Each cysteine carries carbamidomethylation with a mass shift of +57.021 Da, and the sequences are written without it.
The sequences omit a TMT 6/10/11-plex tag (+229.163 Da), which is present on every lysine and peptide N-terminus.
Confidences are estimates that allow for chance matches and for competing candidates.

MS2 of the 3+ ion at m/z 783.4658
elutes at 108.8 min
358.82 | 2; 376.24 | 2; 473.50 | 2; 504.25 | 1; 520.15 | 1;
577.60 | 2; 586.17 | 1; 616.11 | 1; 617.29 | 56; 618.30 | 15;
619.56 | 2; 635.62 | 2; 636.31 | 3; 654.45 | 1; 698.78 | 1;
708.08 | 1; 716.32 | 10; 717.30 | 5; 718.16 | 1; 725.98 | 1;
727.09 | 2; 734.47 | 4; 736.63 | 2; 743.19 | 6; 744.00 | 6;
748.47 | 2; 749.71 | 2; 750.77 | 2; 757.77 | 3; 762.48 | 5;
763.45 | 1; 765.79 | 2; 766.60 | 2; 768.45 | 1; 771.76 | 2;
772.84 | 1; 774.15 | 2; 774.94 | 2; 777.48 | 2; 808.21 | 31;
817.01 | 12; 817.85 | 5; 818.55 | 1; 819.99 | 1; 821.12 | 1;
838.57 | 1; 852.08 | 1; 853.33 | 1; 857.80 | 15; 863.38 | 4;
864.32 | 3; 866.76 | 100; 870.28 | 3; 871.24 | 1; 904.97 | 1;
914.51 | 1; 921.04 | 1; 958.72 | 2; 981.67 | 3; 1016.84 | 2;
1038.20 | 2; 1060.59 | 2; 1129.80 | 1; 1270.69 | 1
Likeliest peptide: ILVN(deam)SITSLVNTFVPSGK
P(correct): 80%
Fragment assignments: y4 = 617.29; y5 = 716.32; y5 2+ = 358.82; y6 = 863.38; b13 2+ = 817.01; b14 2+ = 866.76; y8-H2O = 1060.59; b12-H2O 2+ = 734.47; b13-H2O 2+ = 808.21; b14-H2O 2+ or b14-NH3 2+ = 857.80; y4 isotope = 618.30; y5 isotope = 717.30; y6 isotope = 864.32

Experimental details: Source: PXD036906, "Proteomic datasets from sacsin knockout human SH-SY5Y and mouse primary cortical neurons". Derived from Mus musculus. Proteolysis was carried out with trypsin. Spectra were acquired by CID fragmentation. The fragment scans are low resolution (about ±0.5 m/z).